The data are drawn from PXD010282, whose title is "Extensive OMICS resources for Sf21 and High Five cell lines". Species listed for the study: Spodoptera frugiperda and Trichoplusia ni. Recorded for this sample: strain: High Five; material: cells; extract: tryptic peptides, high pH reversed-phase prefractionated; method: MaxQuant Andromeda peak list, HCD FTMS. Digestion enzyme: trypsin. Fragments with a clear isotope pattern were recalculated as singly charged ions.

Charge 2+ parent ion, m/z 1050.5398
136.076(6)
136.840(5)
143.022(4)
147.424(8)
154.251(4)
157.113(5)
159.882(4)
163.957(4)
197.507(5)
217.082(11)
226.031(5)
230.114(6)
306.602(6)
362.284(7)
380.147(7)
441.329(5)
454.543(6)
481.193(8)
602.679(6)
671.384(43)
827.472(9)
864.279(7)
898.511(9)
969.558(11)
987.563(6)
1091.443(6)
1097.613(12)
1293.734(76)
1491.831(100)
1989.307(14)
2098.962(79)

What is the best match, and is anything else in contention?
SEYTQPTPVQAAGVPAALSGR (99%)

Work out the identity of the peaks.
136.076 (immonium Y); 217.082 (b_2); 230.114 (TQ internal); 380.147 (b_3); 481.193 (b_4); 671.384 (y_7); 827.472 (y_9); 898.511 (y_10); 969.558 (y_11); 1097.613 (y_12); 1293.734 (y_14); 1491.831 (y_16)

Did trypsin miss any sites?
No missed sites.